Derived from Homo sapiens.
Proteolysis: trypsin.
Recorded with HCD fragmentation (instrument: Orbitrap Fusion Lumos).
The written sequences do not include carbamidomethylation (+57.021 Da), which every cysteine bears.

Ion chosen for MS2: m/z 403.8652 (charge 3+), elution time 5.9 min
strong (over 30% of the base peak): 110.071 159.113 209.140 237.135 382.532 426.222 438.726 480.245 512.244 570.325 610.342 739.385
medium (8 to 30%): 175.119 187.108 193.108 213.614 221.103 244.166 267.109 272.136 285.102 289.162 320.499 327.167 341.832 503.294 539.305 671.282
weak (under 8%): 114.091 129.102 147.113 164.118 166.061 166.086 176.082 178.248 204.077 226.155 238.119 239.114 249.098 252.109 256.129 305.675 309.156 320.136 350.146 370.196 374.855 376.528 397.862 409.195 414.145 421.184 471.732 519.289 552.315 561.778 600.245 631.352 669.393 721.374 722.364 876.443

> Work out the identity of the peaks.
mz,ion
175.119,y1 +R
289.162,y2 +N
426.222,y3 +H
213.614,y3 2+
539.305,y4 +L
610.342,y5 +A
305.675,y5 2+
739.385,y6 +E
370.196,y6 2+
876.443,y7 +H
438.726,y7 2+
512.244,y8 2+ +M[Oxidation]
341.832,y8 3+
561.778,y9 2+ +V
374.855,y9 3+
187.108,b2 +SV
600.245,b5 +M[Oxidation]HE
671.282,b6 +A
272.136,y2-NH3
409.195,y3-NH3
721.374,y6-H2O
722.364,y6-NH3
480.245,y8-CH4SO 2+
159.113,a2
382.532,prec-CH4SO 3+
397.862,prec-H2O 3+
239.114,internal-HE-CO
249.098,internal-HE-H2O
252.109,internal-HN
267.109,internal-HE
285.102,internal-M[Oxidation]H
414.145,internal-M[Oxidation]HE
110.071,Imm-H

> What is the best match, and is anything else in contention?
SVM[Oxidation]HEALHNR
Match probability: 99%